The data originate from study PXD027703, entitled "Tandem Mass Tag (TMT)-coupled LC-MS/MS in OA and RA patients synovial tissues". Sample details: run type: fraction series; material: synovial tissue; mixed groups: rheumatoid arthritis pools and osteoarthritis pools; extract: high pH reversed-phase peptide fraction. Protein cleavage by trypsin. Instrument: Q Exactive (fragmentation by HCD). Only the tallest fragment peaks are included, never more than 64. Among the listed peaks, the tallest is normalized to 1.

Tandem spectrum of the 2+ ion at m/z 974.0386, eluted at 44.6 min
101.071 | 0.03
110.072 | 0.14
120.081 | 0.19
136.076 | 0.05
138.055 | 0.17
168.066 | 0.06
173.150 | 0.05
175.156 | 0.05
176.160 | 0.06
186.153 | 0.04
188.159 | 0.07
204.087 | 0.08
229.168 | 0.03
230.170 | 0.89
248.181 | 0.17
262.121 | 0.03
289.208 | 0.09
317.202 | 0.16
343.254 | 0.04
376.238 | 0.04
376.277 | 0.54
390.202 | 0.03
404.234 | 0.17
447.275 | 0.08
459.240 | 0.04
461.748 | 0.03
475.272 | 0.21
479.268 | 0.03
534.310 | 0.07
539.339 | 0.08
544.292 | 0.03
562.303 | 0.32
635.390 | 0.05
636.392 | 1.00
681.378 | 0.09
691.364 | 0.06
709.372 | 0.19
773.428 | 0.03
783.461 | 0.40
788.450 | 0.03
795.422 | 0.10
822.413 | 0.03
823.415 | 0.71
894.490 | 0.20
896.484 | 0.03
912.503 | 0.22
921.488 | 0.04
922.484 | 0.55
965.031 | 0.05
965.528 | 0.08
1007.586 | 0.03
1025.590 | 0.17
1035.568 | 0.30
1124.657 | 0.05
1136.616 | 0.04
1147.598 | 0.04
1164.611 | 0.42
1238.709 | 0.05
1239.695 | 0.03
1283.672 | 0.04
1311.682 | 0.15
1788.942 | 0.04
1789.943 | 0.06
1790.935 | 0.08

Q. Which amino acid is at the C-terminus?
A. Residue: lysine (K).

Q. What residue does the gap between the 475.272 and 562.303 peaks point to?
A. A gap of 87.031 fits serine (S), residue mass 87.032.

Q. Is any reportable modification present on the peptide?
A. Yes, it is modified: a TMT 6/10/11-plex tag on the N-terminus and a TMT 6/10/11-plex tag on K13.

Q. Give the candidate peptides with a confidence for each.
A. (+229.16)-SSASFNVIEFPYK(+229.16)
Posterior probability: 0.99

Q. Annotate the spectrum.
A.
376.277 y1
539.339 y2
636.392 y3
783.461 y4
912.503 y5
1025.590 y6
1124.657 y7
1238.709 y8
317.202 b1
404.234 b2
475.272 b3
562.303 b4
709.372 b5
823.415 b6
922.484 b7
1035.568 b8
1164.611 b9
1311.682 b10
894.490 y5-18
1007.586 y6-18
544.292 b4-18
691.364 b5-18
289.208 a1
376.238 a2
447.275 a3
534.310 a4
681.378 a5
795.422 a6
1136.616 a9
965.031 prec-18^2
965.528 prec-17^2
262.121 internal FN
390.202 internal IEF
120.081 imm. F
136.076 imm. Y
230.170 cleaved tag